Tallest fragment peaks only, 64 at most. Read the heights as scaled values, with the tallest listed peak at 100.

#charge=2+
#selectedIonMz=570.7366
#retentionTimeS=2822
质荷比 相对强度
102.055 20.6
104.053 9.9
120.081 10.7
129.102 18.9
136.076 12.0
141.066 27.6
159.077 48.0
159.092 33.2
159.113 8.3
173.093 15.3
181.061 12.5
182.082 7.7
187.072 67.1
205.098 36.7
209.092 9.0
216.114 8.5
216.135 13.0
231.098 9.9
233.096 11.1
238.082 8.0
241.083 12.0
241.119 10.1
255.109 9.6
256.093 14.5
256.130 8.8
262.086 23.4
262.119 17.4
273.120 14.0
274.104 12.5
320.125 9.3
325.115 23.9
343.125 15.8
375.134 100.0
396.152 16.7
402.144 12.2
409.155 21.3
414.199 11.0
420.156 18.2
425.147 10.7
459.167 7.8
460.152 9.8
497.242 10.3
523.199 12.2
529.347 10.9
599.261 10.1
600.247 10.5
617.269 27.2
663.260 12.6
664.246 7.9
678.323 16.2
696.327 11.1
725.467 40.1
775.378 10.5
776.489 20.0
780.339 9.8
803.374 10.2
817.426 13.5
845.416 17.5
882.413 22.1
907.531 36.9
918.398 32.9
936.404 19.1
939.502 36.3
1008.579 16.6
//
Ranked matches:
1. GESSVGTNM(+15.99)GW	99%
Modified residues: oxidation on M9
Molecular formula: C46H69N13O19S
Theoretical neutral mass: 1139.4553 Da
Explained intensity: 35%
Bond coverage: 7 of 10
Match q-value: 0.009
Protein: RRP15-like protein (RRP15, Q9Y3B9)
Protein positions: 82-92
Neutral mass: 1139.459 Da
Matched peaks: 102.055 [imm(E)] | 104.053 [imm(M)] | 159.077 [a2] | 159.092 [imm(W)] | 187.072 [b2] | 205.098 [y1] | 255.109 [GTN-H2O internal] | 256.093 [b3-H2O] | 262.119 [y2] | 273.120 [GTN internal] | 274.104 [b3] | 343.125 [b4-H2O] | 409.155 [y3] | 420.156 [GTNM(+15.99) internal] | 523.199 [y4] | 617.269 [y6-CH4SO] | 663.260 [y6-H2O] | 664.246 [y6-NH3] | 780.339 [y7] | 803.374 [y8-CH4SO]

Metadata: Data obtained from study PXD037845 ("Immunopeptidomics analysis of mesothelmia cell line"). Source organism: Homo sapiens. The peptides were not produced by a protease digestion step. Analysis was carried out on Orbitrap Fusion.